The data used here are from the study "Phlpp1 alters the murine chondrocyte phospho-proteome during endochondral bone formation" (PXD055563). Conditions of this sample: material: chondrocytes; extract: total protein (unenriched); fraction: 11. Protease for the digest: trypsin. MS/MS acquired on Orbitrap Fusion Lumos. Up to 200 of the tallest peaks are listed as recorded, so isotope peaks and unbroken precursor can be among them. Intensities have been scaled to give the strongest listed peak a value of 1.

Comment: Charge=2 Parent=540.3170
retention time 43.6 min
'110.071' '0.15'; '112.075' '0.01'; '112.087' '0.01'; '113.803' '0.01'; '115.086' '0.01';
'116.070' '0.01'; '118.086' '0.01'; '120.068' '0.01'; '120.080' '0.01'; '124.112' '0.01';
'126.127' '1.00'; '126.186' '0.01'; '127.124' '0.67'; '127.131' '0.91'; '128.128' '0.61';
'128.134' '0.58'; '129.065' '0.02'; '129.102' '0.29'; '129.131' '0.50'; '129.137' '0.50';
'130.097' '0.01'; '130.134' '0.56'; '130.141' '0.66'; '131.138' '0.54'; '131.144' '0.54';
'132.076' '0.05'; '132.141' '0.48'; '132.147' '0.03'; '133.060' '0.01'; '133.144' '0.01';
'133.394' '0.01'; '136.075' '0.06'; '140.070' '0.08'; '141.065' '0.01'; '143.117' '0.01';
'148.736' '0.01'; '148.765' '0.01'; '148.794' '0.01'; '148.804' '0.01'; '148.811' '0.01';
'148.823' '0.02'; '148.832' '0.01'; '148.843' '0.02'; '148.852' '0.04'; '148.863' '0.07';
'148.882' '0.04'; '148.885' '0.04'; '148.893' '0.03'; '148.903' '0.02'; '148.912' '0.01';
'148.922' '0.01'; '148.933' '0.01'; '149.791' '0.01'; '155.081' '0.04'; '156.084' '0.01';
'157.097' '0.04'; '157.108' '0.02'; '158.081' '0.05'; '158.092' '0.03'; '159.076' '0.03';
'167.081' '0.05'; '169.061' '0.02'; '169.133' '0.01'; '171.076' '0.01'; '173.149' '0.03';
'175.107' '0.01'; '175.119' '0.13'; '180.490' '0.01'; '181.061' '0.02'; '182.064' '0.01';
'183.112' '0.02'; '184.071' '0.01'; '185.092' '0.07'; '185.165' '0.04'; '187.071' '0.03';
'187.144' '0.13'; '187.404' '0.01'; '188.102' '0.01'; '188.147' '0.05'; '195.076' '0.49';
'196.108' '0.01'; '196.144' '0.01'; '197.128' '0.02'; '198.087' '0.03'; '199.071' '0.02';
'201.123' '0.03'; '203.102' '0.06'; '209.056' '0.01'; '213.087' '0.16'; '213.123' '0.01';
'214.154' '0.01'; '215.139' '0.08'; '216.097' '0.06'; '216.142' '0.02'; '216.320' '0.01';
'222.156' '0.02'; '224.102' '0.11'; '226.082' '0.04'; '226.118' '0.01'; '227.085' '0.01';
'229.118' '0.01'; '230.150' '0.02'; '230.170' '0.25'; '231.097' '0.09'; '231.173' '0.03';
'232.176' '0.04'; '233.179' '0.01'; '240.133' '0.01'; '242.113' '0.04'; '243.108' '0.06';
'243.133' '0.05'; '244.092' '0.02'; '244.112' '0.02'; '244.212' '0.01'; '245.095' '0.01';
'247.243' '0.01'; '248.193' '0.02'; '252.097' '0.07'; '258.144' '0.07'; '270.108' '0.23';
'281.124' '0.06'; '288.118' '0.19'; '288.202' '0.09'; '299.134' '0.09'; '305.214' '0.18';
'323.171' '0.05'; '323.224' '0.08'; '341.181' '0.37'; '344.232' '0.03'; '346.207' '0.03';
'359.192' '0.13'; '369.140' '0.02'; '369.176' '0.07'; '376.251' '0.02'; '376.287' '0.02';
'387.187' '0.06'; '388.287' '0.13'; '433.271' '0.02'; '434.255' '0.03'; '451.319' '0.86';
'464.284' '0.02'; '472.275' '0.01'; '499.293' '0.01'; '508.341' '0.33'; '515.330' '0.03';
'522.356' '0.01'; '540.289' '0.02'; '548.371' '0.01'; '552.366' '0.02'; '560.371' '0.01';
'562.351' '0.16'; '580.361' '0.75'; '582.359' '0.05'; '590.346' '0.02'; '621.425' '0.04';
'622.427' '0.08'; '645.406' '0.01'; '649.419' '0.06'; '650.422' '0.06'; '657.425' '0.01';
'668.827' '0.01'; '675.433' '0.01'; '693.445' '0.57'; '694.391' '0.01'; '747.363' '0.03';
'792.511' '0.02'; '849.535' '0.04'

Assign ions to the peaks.
  126.127 reporter
  127.124 reporter
  127.131 reporter
  128.128 reporter
  128.134 reporter
  129.131 reporter
  129.137 reporter
  130.134 reporter
  130.141 reporter
  131.138 reporter
  131.144 reporter
  132.141 reporter
  132.147 reporter
  133.144 reporter
  203.102 a2
  213.087 b2-H2O
  231.097 b2
  240.133 internal-TGV-H2O
  258.144 internal-TGV
  270.108 b3-H2O
  288.118 b3
  305.214 cleaved tag
  359.192 a4
  369.176 b4-H2O
  387.187 b4
  451.319 y1
  562.351 y2-H2O
  580.361 y2
  675.433 y3-H2O
  693.445 y3
  792.511 y4
  849.535 y5

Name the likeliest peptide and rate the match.
ETGVIEK(+304.21) - 95%

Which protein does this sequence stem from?
Cold shock domain-containing protein E1 (Csde1, Q91W50), residues 26 to 32.

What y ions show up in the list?
y1, y2, y3, y4 and y5.

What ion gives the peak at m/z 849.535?
Peak at m/z 849.535, assigned y5: the last 5 residues (GVIEK), charge 1+.